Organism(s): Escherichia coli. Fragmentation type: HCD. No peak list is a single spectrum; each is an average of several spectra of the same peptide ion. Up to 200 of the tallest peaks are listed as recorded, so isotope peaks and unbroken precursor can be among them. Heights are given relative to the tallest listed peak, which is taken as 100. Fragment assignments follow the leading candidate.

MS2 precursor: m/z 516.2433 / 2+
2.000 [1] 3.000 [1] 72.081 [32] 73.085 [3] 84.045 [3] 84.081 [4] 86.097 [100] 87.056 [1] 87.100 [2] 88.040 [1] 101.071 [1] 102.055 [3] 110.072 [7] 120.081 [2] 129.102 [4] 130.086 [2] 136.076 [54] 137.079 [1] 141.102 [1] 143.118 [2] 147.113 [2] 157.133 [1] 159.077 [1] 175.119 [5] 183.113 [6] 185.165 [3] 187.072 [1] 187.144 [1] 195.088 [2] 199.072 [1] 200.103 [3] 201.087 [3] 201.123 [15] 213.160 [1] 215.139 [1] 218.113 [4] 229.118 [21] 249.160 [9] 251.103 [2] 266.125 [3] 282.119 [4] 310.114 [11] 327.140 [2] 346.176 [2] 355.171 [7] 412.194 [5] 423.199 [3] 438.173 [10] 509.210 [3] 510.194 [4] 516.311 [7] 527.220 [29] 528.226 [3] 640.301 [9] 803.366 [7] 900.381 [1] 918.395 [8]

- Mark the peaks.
  218.113 y2 +QA, 355.171 y3 +H, 412.194 y4 +G, 527.220 y5 +N(deam), 640.301 y6 +I, 803.366 y7 +Y, 918.395 y8 +D, 229.118 b2 +ID, 200.103 y2-H2O, 201.087 y2-NH3, 510.194 y5-NH3, 900.381 y8-H2O, 201.123 a2, 195.088 int(GH), 266.125 int(HQ), 310.114 int(N(deam)GH), 423.199 int(IN(deam)GH), 438.173 int(N(deam)GHQ), 84.045 Imm-Q-NH3, 86.097 Imm-L/I, 88.040 Imm-D, 101.071 Imm-Q, 110.072 Imm-H, 136.076 Imm-Y, 87.100 Imm-L/I 13C, 137.079 Imm-Y 13C, 528.226 y5 13C

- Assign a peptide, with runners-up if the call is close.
  IDYIN(deam)GHQA
Probability: 0.99

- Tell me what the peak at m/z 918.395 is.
  Ion: y8. m/z: 918.395. Corresponds to the last 8 residues (DYINGHQA), charge 1+.

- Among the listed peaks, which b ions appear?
  b2.

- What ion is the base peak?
  The ion Imm-L/I gives the peak at m/z 86.097; it corresponds to the immonium ion of leucine or isoleucine.

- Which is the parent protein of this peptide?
  Acyl carrier protein (acpP, P0A6A8), residues 70 to 78.